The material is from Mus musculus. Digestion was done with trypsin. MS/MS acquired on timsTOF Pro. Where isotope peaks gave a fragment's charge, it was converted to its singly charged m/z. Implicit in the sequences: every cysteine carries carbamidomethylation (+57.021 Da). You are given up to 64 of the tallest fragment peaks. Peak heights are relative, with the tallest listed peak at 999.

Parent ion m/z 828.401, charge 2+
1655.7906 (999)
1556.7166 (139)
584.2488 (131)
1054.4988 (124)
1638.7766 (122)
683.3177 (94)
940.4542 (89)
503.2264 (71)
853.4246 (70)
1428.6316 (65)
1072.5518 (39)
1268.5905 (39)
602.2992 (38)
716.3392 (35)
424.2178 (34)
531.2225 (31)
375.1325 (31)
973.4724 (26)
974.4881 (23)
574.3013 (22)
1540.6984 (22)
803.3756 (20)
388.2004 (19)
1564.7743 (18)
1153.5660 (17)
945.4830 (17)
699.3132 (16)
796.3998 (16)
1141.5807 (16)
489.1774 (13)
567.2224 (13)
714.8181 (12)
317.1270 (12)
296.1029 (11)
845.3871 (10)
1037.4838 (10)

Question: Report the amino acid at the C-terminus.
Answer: K (lysine).

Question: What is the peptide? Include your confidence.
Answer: VKCDVNSGLVCYNK - 99%

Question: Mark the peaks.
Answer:
- y3 +YNK, 424.2178
- y4 +C, 584.2488
- y5 +V, 683.3177
- y6 +L, 796.3998
- y7 +G, 853.4246
- y8 +S, 940.4542
- y9 +N, 1054.4988
- y10 +V, 1153.5660
- y11 +D, 1268.5905
- y12 +C, 1428.6316
- y12++, 714.8181
- y13 +K, 1556.7166
- b3 +VKC, 388.2004
- b4 +D, 503.2264
- b5 +V, 602.2992
- b6 +N, 716.3392
- b7 +S, 803.3756
- b9 +GL, 973.4724
- b10 +V, 1072.5518
- y4-NH3, 567.2224
- y9-NH3, 1037.4838
- b6-NH3, 699.3132
- a5, 574.3013
- a9, 945.4830
- prec, 1655.7906
- internal-CDV, 375.1325
- internal-CDVN, 489.1774

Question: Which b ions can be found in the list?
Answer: b3, b4, b5, b6, b7, b9 and b10.

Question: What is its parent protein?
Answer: Mucin-2 (Muc5b, E9Q5I3), residues 3124 to 3137.

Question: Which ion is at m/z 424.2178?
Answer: The m/z 424.2178 peak is y3, meaning the last 3 residues (YNK), charge 1+.